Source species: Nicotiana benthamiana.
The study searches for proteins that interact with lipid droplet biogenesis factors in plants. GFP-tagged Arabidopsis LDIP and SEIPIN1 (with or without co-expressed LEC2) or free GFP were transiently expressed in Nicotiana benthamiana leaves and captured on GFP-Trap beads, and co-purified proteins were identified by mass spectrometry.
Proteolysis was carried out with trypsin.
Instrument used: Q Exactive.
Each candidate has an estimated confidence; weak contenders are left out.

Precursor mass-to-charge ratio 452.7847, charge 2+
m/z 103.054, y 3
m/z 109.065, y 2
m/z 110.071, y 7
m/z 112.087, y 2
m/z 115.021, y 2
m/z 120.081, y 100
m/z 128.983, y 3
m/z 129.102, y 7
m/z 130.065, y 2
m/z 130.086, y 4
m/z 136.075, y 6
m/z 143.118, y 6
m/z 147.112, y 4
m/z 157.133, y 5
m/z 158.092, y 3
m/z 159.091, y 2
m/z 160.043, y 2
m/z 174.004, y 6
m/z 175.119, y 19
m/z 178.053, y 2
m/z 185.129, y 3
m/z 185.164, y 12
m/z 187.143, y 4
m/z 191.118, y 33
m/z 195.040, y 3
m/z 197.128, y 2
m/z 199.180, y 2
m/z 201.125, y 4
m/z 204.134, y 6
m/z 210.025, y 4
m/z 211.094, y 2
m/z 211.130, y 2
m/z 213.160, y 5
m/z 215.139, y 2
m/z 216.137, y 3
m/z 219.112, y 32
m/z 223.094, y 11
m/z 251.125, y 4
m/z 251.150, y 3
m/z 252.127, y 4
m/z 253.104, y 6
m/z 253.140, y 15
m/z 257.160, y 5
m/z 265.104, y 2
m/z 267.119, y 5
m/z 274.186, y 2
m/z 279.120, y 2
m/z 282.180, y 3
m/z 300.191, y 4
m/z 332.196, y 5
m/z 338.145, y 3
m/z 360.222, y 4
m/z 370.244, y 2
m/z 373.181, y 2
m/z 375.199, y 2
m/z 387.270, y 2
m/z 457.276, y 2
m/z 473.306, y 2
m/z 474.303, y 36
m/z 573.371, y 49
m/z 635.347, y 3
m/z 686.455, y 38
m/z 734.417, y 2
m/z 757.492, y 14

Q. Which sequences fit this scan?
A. FAIVSLVR
Posterior probability: 99%

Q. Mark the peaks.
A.
- 112.087: immonium R-NH3
- 120.081: immonium F
- 157.133: int(AI-CO)
- 158.092: y1-NH3
- 175.119: y1
- 185.129: int(AI)
- 185.164: int(IV-CO)
- 191.118: a2
- 201.125: int(SL)
- 213.160: int(IV)
- 219.112: b2
- 257.160: y2-NH3
- 274.186: y2
- 282.180: int(IVS-H2O)
- 300.191: int(IVS)
- 332.196: b3
- 370.244: y3-NH3
- 387.270: y3
- 457.276: y4-NH3
- 474.303: y4
- 573.371: y5
- 686.455: y6
- 757.492: y7